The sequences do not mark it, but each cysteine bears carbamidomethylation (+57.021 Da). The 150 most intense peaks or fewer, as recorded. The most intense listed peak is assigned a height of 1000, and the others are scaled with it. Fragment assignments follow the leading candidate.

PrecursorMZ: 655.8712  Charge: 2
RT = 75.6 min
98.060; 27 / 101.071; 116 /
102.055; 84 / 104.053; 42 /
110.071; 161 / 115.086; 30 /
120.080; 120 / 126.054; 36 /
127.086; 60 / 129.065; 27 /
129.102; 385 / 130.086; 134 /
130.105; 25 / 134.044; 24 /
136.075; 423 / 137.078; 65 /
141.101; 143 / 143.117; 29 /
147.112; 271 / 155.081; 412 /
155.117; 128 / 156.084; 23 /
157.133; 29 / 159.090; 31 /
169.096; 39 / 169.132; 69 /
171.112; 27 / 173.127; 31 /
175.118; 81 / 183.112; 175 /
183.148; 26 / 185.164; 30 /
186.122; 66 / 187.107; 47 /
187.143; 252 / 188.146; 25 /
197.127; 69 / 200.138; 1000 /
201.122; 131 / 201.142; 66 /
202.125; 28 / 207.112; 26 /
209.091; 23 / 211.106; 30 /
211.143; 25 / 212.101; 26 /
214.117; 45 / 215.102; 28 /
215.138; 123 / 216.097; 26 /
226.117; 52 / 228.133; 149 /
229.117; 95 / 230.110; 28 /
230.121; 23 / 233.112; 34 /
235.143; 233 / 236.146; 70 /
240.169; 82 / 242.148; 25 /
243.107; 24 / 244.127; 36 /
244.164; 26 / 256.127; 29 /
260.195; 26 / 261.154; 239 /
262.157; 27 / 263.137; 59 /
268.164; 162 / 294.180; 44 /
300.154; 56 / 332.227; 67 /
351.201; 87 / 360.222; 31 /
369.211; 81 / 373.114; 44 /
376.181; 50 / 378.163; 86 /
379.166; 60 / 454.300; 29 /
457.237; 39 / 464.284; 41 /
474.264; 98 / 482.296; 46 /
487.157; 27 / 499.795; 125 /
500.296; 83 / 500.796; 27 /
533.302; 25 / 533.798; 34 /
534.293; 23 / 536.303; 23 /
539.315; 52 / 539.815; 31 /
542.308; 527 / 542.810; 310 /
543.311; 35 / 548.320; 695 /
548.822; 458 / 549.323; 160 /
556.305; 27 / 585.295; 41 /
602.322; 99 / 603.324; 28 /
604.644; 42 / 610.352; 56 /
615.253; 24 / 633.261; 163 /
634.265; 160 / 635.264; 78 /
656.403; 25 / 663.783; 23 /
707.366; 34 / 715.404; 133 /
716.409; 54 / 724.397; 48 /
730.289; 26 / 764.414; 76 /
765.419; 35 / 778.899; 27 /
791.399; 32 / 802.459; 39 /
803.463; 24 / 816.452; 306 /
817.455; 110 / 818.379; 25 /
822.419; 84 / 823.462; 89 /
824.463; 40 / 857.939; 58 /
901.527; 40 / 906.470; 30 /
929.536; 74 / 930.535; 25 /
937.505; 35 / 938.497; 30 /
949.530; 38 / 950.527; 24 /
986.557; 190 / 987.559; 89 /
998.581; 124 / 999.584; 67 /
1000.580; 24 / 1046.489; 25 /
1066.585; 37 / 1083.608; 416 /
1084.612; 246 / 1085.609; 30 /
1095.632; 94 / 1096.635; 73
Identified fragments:
147.11	y1 +K
261.15	y2 +N
360.22	y3 +V
474.26	y4 +N
602.32	y5 +Q
715.40	y6 +L
816.45	y7 +T
929.54	y8 +I
986.56	y9 +G
1083.61	y10 +P
542.31	y10++
228.13	b2 +NI
129.10	y1-H2O
130.09	y1-NH3
244.13	y2-NH3
457.24	y4-NH3
585.30	y5-NH3
1066.59	y10-NH3
533.30	y10-H2O++
533.80	y10-NH3++
211.11	b2-NH3
200.14	a2
268.16	internal IPG
369.21	internal PGIT
482.30	internal PGITL
610.35	internal PGITLQ
101.07	immonium Q
130.11	y1-H2O M+1
201.14	a2 M+1
262.16	y2 M+1
542.81	y10++ M+1
543.31	y10++ M+2
603.32	y5 M+1
716.41	y6 M+1
817.46	y7 M+1
930.54	y8 M+1
987.56	y9 M+1
1084.61	y10 M+1
1085.61	y10 M+2
Best candidate: NIPGITLQNVNK
Match confidence: highly likely
Formula: C57H99N17O18
Calculated monoisotopic mass: 1309.7354 Da
Explained intensity: 42%
Bond coverage: 10 of 11
From protein: Ribosomal protein L4 (RPL4, A0A671VF19)
Protein positions: 223-234
Neutral mass: 1309.728 Da
Order not fixed by the main ion series: N1-I2
Probably co-isolated: TLPPVLELDGKK (2+, m/z 655.39): b2 215.14, y3 332.23, y7 802.46, y8 901.53, y9 998.58, y10 1095.63

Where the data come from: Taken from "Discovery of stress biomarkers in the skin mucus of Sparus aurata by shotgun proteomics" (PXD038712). Species of origin: Sparus aurata. Conditions of this sample: material: skin mucus; treatment: hypoxia. Proteins were proteolysed with trypsin. The instrument in this experiment was Q Exactive.